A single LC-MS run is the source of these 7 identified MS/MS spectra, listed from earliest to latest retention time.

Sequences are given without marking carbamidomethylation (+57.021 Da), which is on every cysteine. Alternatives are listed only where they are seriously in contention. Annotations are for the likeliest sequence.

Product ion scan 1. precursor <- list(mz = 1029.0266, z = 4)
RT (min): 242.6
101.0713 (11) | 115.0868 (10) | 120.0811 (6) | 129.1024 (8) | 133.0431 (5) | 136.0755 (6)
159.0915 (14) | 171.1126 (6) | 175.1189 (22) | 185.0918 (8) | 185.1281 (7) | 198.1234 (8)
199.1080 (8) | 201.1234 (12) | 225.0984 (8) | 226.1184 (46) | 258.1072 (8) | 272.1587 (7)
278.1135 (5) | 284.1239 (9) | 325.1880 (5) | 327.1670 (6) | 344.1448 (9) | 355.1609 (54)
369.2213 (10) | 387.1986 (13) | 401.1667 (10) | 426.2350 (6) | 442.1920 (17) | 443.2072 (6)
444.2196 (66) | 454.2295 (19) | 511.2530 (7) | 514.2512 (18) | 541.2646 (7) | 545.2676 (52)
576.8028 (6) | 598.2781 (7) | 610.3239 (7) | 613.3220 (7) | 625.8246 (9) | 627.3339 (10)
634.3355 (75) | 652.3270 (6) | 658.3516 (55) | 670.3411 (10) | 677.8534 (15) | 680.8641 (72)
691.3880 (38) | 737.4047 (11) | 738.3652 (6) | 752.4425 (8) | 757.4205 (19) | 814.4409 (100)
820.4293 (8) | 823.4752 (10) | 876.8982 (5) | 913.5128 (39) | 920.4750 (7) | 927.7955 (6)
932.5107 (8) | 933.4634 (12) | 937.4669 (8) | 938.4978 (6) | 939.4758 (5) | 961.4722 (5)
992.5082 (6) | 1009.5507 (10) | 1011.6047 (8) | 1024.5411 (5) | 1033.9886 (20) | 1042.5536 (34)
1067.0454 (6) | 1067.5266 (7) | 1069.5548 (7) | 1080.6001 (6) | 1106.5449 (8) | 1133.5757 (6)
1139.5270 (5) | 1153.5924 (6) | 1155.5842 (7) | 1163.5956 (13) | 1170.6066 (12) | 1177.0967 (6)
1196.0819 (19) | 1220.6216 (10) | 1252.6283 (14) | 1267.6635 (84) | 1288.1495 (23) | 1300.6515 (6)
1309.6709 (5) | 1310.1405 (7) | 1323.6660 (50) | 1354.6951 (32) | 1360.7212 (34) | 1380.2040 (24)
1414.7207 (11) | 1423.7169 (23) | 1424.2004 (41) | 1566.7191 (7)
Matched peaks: 101.0713 -> Imm-Q, 133.0431 -> Imm-C(cam), 159.0915 -> Imm-W, 171.1126 -> int(VA), 175.1189 -> y1, 185.0918 -> int(SP), 185.1281 -> int(AI), 198.1234 -> int(PQ-CO), 201.1234 -> a2, 226.1184 -> int(PQ), 258.1072 -> int(QE), 272.1587 -> int(AIS), 325.1880 -> int(PGGL), 344.1448 -> b3, 355.1609 -> int(PQE), 387.1986 -> y3, 401.1667 -> int(DDVA), 426.2350 -> int(ISPQ), 442.1920 -> int(SPQE), 444.2196 -> y4, 454.2295 -> int(PQEV), 511.2530 -> int(PQEVG), 514.2512 -> b5, 545.2676 -> y5, 576.8028 -> y11-H2O^2, 625.8246 -> y12-NH3^2, 627.3339 -> b6, 634.3355 -> y12^2, 658.3516 -> y6, 677.8534 -> y13^2, 757.4205 -> y7, 814.4409 -> y8, 876.8982 -> b16^2, 913.5128 -> y9, 920.4750 -> b9, 1033.9886 -> b19^2, 1042.5536 -> y10, 1067.5266 -> b31^3, 1106.5449 -> b11, 1139.5270 -> b22^2, 1153.5924 -> y11-NH3, 1170.6066 -> y11, 1196.0819 -> b23^2, 1252.6283 -> b24^2, 1267.6635 -> y12, 1288.1495 -> b25^2, 1323.6660 -> b26^2, 1354.6951 -> y13, 1380.2040 -> b27^2, 1414.7207 -> b28-H2O^2, 1423.7169 -> b28^2, 1566.7191 -> b15
Suggested sequence: IDDVAIVGHADNSCVWASRPGGLLAAISPQEVGVLTGPDR - 0.99
Modified residues: only the fixed ones; Mass error: +0.6 ppm; Cleavages seen: 25 of 39; From protein: Profilin-3 (PFN3, P60673); Observed mass: 4112.077 Da; Residues whose order the peaks leave open: I1-D3, V4-A5, V7-H9, A10-D11, N12-V15, A17-R19, P20-G22, P38-D39

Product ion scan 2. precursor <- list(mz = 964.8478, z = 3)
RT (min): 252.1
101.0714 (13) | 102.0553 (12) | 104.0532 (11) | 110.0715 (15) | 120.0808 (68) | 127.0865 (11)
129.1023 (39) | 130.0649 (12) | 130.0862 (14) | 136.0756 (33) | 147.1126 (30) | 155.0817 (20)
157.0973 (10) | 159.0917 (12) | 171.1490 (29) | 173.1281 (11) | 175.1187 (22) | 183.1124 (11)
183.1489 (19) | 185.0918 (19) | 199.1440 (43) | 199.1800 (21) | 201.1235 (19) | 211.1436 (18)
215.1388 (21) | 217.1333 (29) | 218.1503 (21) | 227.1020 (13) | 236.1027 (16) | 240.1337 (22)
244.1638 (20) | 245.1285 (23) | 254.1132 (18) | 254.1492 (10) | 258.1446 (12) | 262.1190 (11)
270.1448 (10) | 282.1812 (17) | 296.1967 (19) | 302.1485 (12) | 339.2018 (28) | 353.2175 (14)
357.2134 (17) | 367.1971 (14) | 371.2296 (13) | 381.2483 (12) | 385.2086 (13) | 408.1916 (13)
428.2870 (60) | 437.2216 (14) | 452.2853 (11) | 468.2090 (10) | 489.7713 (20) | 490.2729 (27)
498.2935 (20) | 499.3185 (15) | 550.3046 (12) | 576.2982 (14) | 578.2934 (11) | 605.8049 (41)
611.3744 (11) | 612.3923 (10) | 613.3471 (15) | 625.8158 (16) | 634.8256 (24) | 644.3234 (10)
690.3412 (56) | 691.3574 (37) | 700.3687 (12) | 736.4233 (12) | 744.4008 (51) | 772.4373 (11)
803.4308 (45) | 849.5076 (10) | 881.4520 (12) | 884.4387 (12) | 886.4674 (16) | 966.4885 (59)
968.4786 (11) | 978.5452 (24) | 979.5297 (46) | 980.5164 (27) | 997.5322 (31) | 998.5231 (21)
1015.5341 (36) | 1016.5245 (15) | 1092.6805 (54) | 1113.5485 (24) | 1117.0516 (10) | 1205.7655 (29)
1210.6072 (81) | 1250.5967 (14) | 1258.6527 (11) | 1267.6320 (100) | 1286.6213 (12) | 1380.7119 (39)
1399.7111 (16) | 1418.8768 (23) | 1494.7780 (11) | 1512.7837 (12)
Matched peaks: 102.0553 -> a1, 120.0808 -> Imm-F, 127.0865 -> int(GP-CO), 129.1023 -> y1-H2O, 130.0862 -> y1-NH3, 136.0756 -> Imm-Y, 147.1126 -> y1, 155.0817 -> int(GP), 173.1281 -> int(SL-CO), 183.1124 -> int(SL-H2O), 183.1489 -> int(LP-CO), 185.0918 -> b3-H2O^2, 201.1235 -> int(SL), 211.1436 -> int(LP), 217.1333 -> int(PF-CO), 240.1337 -> b2-H2O, 245.1285 -> int(PF), 258.1446 -> b2, 302.1485 -> int(GPF), 353.2175 -> int(KEI-H2O), 371.2296 -> int(KEI), 381.2483 -> int(IIGP), 385.2086 -> int(SSLP), 408.1916 -> int(PFY), 498.2935 -> int(PSSII), 576.2982 -> y5, 605.8049 -> y10^2, 611.3744 -> int(PSSIII), 634.8256 -> b12-H2O^2, 690.3412 -> y6, 691.3574 -> b13-H2O^2, 700.3687 -> b13^2, 803.4308 -> y7, 884.4387 -> b8-H2O, 966.4885 -> y8, 1015.5341 -> b9, 1113.5485 -> y9, 1210.6072 -> y10, 1250.5967 -> y11-NH3, 1258.6527 -> b23-NH3^2, 1267.6320 -> y11, 1380.7119 -> y12
Suggested sequence: EKEILDSSLPSSIIIGPFYINTDNVK - 0.95
Modified residues: none; Mass error: +1.6 ppm; Cleavages seen: 12 of 25; From protein: Dynein axonemal heavy chain 1 (DNAH1, Q9P2D7); Observed mass: 2891.522 Da; Residues whose order the peaks leave open: E1-K2, E3-L9, P10-I13, T22-V25

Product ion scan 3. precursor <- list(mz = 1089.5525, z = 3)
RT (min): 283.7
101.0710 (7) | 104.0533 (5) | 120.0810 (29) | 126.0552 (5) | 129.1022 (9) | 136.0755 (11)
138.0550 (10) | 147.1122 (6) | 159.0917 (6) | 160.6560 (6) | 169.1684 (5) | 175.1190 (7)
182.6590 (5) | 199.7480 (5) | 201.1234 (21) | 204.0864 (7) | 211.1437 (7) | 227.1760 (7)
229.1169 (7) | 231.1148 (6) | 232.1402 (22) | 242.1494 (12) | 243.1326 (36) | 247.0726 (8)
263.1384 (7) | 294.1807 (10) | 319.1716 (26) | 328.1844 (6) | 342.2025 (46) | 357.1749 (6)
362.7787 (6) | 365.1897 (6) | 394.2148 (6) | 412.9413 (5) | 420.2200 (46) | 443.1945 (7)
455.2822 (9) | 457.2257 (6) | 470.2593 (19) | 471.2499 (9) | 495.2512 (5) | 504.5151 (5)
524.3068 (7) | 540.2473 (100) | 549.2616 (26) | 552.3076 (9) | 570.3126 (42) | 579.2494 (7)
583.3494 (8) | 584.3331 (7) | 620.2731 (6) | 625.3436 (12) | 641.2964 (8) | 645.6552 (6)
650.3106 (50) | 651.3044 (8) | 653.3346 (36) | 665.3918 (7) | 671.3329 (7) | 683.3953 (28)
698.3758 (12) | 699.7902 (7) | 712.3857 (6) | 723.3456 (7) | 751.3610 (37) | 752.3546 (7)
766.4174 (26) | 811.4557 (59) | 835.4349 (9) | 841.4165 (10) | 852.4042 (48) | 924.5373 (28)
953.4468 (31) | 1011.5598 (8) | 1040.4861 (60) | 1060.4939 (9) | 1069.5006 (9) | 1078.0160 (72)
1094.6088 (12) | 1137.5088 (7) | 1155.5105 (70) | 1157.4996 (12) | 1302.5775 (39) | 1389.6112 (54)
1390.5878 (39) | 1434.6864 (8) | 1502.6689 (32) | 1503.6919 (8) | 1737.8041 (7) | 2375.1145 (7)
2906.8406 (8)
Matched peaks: 101.0710 -> Imm-Q, 104.0533 -> Imm-M, 120.0810 -> Imm-F, 175.1190 -> y1, 201.1234 -> int(IS), 227.1760 -> int(IL), 229.1169 -> int(EV), 231.1148 -> int(VM), 232.1402 -> y2, 242.1494 -> int(LQ), 243.1326 -> b2, 247.0726 -> int(MD), 294.1807 -> int(PPV), 319.1716 -> y3, 328.1844 -> int(VID), 342.2025 -> b3, 357.1749 -> int(DLQ), 420.2200 -> y4, 443.1945 -> int(PVMD), 455.2822 -> b4, 457.2257 -> int(EVID), 470.2593 -> int(IDLQ), 540.2473 -> int(PPVMD), 549.2616 -> y5, 552.3076 -> b5-H2O, 570.3126 -> b5, 650.3106 -> y6, 653.3346 -> int(PPVMDI), 665.3918 -> b6-H2O, 683.3953 -> b6, 751.3610 -> y7, 811.4557 -> b7, 852.4042 -> y8, 924.5373 -> b8, 953.4468 -> y9, 1040.4861 -> y10, 1069.5006 -> y20-NH3^2, 1078.0160 -> y20^2, 1094.6088 -> b10-H2O, 1137.5088 -> y11-H2O, 1155.5105 -> y11, 1302.5775 -> y12, 1389.6112 -> y13
Suggested sequence: LEVIDLQISTPPVMDILSFDSTTTTETSGR - 0.99
Modified residues: none; Mass error: +2.5 ppm; Cleavages seen: 21 of 29; From protein: POC1 centriolar protein homolog B (POC1B, Q8TC44); Observed mass: 3265.636 Da; Residues whose order the peaks leave open: L1-E2, S9-T10, P11-L17

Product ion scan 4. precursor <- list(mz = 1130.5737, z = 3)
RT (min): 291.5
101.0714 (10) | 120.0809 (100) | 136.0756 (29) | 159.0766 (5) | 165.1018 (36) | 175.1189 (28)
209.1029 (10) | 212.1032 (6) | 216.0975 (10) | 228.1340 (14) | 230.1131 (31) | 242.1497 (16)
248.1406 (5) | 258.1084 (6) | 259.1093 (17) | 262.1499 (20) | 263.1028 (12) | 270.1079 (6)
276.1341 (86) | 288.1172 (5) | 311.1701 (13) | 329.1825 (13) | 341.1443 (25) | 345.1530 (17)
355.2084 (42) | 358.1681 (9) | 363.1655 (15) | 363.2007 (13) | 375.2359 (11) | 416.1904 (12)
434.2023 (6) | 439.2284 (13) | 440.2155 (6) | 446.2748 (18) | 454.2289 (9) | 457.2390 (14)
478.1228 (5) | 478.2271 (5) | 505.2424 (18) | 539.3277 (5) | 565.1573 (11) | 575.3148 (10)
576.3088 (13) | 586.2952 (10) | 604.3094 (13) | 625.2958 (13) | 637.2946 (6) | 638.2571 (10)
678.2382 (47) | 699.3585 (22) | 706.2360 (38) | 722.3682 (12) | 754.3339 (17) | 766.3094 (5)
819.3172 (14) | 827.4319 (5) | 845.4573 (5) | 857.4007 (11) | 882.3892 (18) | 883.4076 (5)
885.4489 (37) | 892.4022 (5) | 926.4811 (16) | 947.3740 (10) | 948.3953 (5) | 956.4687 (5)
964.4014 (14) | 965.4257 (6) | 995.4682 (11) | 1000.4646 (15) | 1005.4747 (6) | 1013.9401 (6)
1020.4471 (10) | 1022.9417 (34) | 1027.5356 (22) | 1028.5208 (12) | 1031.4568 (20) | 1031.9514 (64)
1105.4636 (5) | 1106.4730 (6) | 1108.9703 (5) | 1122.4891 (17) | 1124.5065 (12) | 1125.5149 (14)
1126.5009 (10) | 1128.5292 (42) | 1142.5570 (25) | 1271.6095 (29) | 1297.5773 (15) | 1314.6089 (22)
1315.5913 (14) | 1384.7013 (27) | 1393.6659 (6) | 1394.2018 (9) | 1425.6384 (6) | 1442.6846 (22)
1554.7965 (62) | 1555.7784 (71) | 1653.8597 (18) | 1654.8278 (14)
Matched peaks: 101.0714 -> Imm-Q, 120.0809 -> Imm-F, 136.0756 -> Imm-Y, 212.1032 -> int(SAA-H2O), 228.1340 -> int(AVG), 230.1131 -> int(SAA), 242.1497 -> int(AAV), 248.1406 -> a2, 259.1093 -> b2-NH3, 270.1079 -> int(EAS-H2O), 276.1341 -> b2, 288.1172 -> int(EAS), 311.1701 -> int(TNL-H2O), 329.1825 -> int(TNL), 345.1530 -> b3-H2O, 355.2084 -> y3, 363.1655 -> b3, 416.1904 -> b4-H2O, 434.2023 -> b4, 505.2424 -> b5, 539.3277 -> y5, 586.2952 -> b6-H2O, 604.3094 -> b6, 699.3585 -> y6, 827.4319 -> y15^2, 845.4573 -> b9, 926.4811 -> y8, 956.4687 -> b10-NH3, 1027.5356 -> y9, 1142.5570 -> y10, 1271.6095 -> y11, 1384.7013 -> y12, 1442.6846 -> b15-H2O, 1554.7965 -> y14, 1653.8597 -> y15
Suggested sequence: FQSAAVGALQEASEAYLVGLLEDTNLCAIHAK - 0.99
Modified residues: only the fixed ones; Mass error: +0.6 ppm; Cleavages seen: 16 of 31; From protein: Histone H3.3C (H3-5, Q6NXT2); Observed mass: 3388.699 Da; Residues whose order the peaks leave open: F1-Q2, G7-L9, Q10-L17, G19-L20, N25-L26, A28-I29, H30-K32

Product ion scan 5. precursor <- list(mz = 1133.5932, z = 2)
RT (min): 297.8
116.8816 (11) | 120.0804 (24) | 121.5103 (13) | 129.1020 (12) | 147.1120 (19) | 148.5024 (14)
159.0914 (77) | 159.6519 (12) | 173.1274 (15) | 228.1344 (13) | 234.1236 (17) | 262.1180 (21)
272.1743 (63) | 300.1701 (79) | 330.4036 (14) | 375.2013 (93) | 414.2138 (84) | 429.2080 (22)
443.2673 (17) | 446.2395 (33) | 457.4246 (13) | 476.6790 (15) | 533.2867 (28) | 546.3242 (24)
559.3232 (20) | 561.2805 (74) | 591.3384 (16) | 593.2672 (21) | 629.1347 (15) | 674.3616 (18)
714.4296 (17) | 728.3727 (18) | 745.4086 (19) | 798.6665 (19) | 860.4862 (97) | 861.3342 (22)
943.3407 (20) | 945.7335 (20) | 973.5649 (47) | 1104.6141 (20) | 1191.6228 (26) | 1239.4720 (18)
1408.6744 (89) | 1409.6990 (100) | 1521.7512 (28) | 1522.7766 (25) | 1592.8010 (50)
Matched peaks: 120.0804 -> Imm-F, 129.1020 -> y1-H2O, 147.1120 -> y1, 159.0914 -> Imm-W, 228.1344 -> int(IN), 234.1236 -> int(NF-CO), 262.1180 -> int(NF), 272.1743 -> a2, 300.1701 -> b2, 375.2013 -> int(INF), 414.2138 -> b3, 446.2395 -> int(NFLA), 533.2867 -> a4, 546.3242 -> y5, 561.2805 -> b4, 674.3616 -> b5, 728.3727 -> b6-NH3, 745.4086 -> b6, 860.4862 -> y9, 973.5649 -> y10, 1104.6141 -> y11, 1191.6228 -> y12, 1408.6744 -> y14, 1521.7512 -> y15, 1592.8010 -> y16
Suggested sequence: WINFLALGCSMLGGSLNTALK - 0.99
Modified residues: only the fixed ones; Mass error: +3.0 ppm; Cleavages seen: 12 of 20; From protein: Ropporin-1-like protein (ROPN1L, Q96C74); Observed mass: 2265.172 Da; Residues whose order the peaks leave open: W1-I2, G8-C9, G13-L16, N17-L20

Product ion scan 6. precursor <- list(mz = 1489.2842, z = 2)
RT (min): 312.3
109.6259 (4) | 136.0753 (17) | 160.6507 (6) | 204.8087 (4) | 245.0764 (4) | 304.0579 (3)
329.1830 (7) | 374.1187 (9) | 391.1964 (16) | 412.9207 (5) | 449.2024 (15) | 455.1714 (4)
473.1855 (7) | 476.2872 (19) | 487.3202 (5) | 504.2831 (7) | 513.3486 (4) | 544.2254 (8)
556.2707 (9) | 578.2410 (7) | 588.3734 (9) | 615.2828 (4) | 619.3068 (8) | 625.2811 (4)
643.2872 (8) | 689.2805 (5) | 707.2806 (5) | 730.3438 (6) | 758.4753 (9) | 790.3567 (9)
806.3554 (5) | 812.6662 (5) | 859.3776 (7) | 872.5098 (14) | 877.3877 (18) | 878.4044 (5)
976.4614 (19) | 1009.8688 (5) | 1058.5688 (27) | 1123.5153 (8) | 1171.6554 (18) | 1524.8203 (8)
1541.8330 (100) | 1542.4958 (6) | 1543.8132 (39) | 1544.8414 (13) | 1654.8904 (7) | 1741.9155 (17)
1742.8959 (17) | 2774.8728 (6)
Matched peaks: 136.0753 -> Imm-Y, 245.0764 -> int(DE), 329.1830 -> int(ITN), 374.1187 -> int(DEE), 391.1964 -> b4, 449.2024 -> int(YGID), 473.1855 -> int(DEEV), 476.2872 -> a5, 487.3202 -> y4, 504.2831 -> b5, 588.3734 -> y5, 619.3068 -> b6, 730.3438 -> b7-H2O, 758.4753 -> y7, 859.3776 -> b8-H2O, 872.5098 -> y8, 877.3877 -> b8, 976.4614 -> b9, 1058.5688 -> y10, 1123.5153 -> b10, 1171.6554 -> y11, 1524.8203 -> y14-NH3, 1541.8330 -> y14, 1654.8904 -> y15
Suggested sequence: GLYGIDEEVFLSIPCILGENGITNLIK - 0.99
Modified residues: only the fixed ones; Mass error: +0.7 ppm; Cleavages seen: 14 of 26; From protein: L-lactate dehydrogenase A-like 6B (LDHAL6B, Q9BYZ2); Observed mass: 2976.554 Da; Residues whose order the peaks leave open: G1-G4, L11-S12, P14-I16, G18-E19, G21-I22, N24-K27

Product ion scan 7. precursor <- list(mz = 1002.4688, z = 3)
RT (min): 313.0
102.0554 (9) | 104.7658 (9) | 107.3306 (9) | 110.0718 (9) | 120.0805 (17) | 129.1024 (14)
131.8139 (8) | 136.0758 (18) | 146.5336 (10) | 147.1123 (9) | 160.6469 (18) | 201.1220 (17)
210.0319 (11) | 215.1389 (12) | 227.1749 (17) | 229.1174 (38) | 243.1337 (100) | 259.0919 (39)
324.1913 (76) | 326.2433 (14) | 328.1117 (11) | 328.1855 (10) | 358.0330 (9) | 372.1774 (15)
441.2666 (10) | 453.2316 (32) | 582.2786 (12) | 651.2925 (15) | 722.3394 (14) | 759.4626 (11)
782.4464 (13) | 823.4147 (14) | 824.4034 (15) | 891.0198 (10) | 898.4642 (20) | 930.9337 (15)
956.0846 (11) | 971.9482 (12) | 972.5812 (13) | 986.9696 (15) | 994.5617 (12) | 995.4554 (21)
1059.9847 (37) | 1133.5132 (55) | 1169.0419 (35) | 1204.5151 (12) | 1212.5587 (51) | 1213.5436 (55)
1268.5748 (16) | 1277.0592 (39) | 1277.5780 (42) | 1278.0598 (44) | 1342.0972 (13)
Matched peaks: 102.0554 -> Imm-E, 110.0718 -> Imm-H, 120.0805 -> Imm-F, 129.1024 -> y1-H2O, 147.1123 -> y1, 201.1220 -> int(LS), 215.1389 -> int(LE-CO), 243.1337 -> int(LE), 259.0919 -> int(EE), 324.1913 -> b3, 372.1774 -> int(LEE), 453.2316 -> b4, 582.2786 -> b5, 651.2925 -> b6-H2O, 722.3394 -> b7-H2O, 898.4642 -> y8, 930.9337 -> y16^2, 986.9696 -> y17-NH3^2, 995.4554 -> y17^2, 1059.9847 -> y18^2, 1133.5132 -> y19^2, 1169.0419 -> y20^2, 1212.5587 -> y21^2, 1268.5748 -> y22-NH3^2, 1277.0592 -> y22^2
Suggested sequence: (-17.03)-QVLEESAFEEMERDFQGVLHELSGDK - 0.90
Modified residues: cyclisation to pyroglutamate on the N-terminus; Mass error: +2.8 ppm; Cleavages seen: 10 of 25; From protein: Cilia- and flagella-associated protein 58 (CFAP58, Q5T655); Observed mass: 3004.385 Da; Residues whose order the peaks leave open: Q1-L3, M11-V18, L19-D25

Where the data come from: The sample material stems from Homo sapiens. Sample conditions: material: ejaculated spermatozoa. The proteins underwent trypsin digestion. Acquired with HCD fragmentation.